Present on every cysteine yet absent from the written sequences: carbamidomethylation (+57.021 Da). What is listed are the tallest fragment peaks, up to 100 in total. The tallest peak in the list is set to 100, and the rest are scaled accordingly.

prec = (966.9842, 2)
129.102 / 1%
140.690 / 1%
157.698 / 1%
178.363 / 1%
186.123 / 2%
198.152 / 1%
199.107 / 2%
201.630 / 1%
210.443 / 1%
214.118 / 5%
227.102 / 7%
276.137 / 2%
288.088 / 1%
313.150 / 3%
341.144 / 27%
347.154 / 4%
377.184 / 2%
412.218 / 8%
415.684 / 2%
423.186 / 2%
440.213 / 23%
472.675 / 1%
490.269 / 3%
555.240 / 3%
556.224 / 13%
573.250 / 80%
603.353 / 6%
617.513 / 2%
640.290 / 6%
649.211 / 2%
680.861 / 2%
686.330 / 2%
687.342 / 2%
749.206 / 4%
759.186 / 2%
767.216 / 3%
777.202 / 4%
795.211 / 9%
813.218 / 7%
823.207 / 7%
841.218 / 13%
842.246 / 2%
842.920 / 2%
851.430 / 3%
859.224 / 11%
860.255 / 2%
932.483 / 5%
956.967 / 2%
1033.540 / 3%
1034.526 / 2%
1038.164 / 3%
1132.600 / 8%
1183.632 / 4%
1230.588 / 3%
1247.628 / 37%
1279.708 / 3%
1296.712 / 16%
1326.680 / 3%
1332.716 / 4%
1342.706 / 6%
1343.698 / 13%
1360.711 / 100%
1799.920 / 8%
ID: M[+15.9949]KTILSNQTVDIPENVD (prob. 99%)
Modifications: oxidation on M1
Elemental formula: C81H137N21O31S
Monoisotopic mass: 1931.9510 Da
Explained intensity: 77%
Bond coverage: 11 of 16
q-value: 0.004
From protein: Large ribosomal subunit protein uL6 (RPL9, P32969)
Protein positions: 1-17
Organism: Homo sapiens
Neutral mass: 1931.954 Da
Stretches of unproven order: M1-K2, S6-Q8, P13-E14, N15-V16
Labelled peaks: int(NV-CO) at 186.12 | int(PE-CO) at 199.11 | int(NV) at 214.12 | int(PE) at 227.10 | b2 at 276.14 | int(PEN) at 341.14 | y3 at 347.15 | b3 at 377.18 | int(PENV) at 440.21 | b4 at 490.27 | y5-H2O at 555.24 | y5-NH3 at 556.22 | y5 at 573.25 | b5 at 603.35 | b12++ at 680.86 | y6 at 686.33 | b8 at 932.48 | b9 at 1033.54 | b10 at 1132.60 | b11-CH4SO at 1183.63 | b11-NH3 at 1230.59 | b11 at 1247.63 | b12-CH4SO at 1296.71 | a12 at 1332.72 | b12-H2O at 1342.71 | b12-NH3 at 1343.70 | b12 at 1360.71 | b16 at 1799.92

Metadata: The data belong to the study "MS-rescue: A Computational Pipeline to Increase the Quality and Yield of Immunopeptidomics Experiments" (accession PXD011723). Derived from Homo sapiens. Measurement was carried out with no protease digestion. Instrument = Orbitrap Fusion Lumos.